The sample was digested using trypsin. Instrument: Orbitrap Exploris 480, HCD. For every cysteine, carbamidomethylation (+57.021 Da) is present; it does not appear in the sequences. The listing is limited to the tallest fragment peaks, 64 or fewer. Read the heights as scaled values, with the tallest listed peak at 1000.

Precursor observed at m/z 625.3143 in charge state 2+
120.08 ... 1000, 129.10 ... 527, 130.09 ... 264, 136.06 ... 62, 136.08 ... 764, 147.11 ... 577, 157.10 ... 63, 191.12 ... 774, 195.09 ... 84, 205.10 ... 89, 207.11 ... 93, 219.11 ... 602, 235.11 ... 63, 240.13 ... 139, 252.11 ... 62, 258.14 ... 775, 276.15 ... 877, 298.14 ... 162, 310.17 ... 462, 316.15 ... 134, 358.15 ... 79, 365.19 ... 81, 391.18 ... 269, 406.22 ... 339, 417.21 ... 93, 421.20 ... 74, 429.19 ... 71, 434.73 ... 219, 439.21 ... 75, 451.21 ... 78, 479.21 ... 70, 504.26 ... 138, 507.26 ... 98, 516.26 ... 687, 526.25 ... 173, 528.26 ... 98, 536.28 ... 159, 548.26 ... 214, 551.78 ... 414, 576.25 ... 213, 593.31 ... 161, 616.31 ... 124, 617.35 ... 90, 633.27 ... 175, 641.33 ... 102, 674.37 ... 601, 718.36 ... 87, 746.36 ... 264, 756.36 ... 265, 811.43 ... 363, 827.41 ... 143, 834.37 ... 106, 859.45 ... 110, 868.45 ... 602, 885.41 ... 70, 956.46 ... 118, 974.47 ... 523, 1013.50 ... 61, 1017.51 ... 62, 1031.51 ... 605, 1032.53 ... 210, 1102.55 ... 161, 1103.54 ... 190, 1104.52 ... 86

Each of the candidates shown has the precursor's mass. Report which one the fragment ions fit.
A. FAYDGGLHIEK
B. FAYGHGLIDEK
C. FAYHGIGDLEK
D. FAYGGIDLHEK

B, which is FAYGHGLIDEK. b and y ion matches: 11 for A, 20 for B, 15 for C and 14 for D.

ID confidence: very high, 99%
Peak identities: 120.08 -> immonium F | 276.15 -> y2 | 258.14 -> y2-18 | 191.12 -> a2 | 136.08 -> immonium Y | 516.26 -> y9^2 | 1031.51 -> y9 | 868.45 -> y8 | 219.11 -> b2 | 674.37 -> y6 | 147.11 -> y1 | 129.10 -> y1-18 | 974.47 -> b9 | 551.78 -> y10^2 | 811.43 -> y7 | 406.22 -> y7^2 | 391.18 -> y3 | 746.36 -> b7 | 130.09 -> y1-17 | 434.73 -> y8^2 | 548.26 -> a5 | 576.25 -> b5 | 633.27 -> b6 | 1102.55 -> y10 | 504.26 -> y4 | 616.31 -> precursor-18^2 | 956.46 -> b9-18 | 859.45 -> b8 | 507.26 -> y9-18^2 | 207.11 -> internal-AY-28 | 617.35 -> y5 | 718.36 -> a7 | 195.09 -> internal-GH | 365.19 -> internal-GHGL | 358.15 -> internal-YGH | 429.19 -> internal-AYGH | 235.11 -> internal-AY | 252.11 -> internal-GHG | 1013.50 -> y9-18